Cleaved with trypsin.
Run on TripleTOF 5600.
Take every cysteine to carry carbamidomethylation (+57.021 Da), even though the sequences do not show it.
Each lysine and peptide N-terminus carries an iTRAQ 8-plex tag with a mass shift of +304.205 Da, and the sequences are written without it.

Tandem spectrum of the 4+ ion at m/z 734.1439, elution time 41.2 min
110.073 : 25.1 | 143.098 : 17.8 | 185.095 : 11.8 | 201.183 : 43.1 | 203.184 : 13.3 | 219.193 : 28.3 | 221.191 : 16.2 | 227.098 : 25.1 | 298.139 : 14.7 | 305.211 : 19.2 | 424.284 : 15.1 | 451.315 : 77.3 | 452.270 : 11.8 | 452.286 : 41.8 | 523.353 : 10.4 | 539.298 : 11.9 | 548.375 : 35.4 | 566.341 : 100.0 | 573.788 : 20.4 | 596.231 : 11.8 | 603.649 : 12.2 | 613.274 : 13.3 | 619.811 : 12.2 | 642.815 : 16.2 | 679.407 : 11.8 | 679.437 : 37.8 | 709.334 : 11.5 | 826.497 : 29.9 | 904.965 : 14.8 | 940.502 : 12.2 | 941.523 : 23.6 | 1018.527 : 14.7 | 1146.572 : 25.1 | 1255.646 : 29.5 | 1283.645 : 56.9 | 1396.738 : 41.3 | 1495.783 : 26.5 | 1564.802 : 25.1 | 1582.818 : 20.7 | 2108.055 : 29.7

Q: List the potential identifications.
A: FVHSENQHLVSPEALDFLDK
Chance of being right: 0.99
Also possible: nothing close

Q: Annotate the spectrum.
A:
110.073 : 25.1 immonium H | 143.098 : 17.8 unassigned | 185.095 : 11.8 unassigned | 201.183 : 43.1 unassigned | 203.184 : 13.3 unassigned | 219.193 : 28.3 unassigned | 221.191 : 16.2 unassigned | 227.098 : 25.1 unassigned | 298.139 : 14.7 PEA internal | 305.211 : 19.2 tag ion | 424.284 : 15.1 a1 | 451.315 : 77.3 y1 | 452.270 : 11.8 unassigned | 452.286 : 41.8 b1 | 523.353 : 10.4 a2 | 539.298 : 11.9 unassigned | 548.375 : 35.4 unassigned | 566.341 : 100.0 y2 | 573.788 : 20.4 b7²⁺ | 596.231 : 11.8 unassigned | 603.649 : 12.2 b13³⁺ | 613.274 : 13.3 unassigned | 619.811 : 12.2 unassigned | 642.815 : 16.2 unassigned | 679.407 : 11.8 unassigned | 679.437 : 37.8 y3 | 709.334 : 11.5 unassigned | 826.497 : 29.9 y4 | 904.965 : 14.8 b13²⁺ | 940.502 : 12.2 b14²⁺ | 941.523 : 23.6 y5 | 1018.527 : 14.7 b6 | 1146.572 : 25.1 b7 | 1255.646 : 29.5 a8 | 1283.645 : 56.9 b8 | 1396.738 : 41.3 b9 | 1495.783 : 26.5 b10 | 1564.802 : 25.1 b11-H2O | 1582.818 : 20.7 b11 | 2108.055 : 29.7 b16